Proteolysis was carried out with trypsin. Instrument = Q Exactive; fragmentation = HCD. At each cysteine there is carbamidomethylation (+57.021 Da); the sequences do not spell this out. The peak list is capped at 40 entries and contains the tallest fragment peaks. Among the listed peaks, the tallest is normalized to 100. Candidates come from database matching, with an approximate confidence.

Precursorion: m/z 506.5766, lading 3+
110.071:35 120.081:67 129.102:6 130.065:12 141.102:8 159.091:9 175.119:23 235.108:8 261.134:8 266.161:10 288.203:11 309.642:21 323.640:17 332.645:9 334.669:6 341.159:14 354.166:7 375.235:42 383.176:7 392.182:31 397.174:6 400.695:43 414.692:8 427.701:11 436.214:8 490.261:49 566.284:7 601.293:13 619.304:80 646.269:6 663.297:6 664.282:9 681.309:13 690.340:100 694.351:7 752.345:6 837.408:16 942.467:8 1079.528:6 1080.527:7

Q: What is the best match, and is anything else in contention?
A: HKWNDFAEDSLR (very strong)

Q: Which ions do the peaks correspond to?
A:
175.119  y1
288.203  y2
375.235  y3
490.261  y4
619.304  y5
690.340  y6
837.408  y7
266.161  b2
566.284  b4
681.309  b5
341.159  b5^2
414.692  b6^2
601.293  y5-18
663.297  b5-18
664.282  b5-17
332.645  b5-17^2
110.071  Imm-H
120.081  Imm-F
159.091  Imm-W

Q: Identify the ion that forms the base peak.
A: At m/z 690.340 the ion is y6, which denotes the last 6 residues (AEDSLR), charge 1+.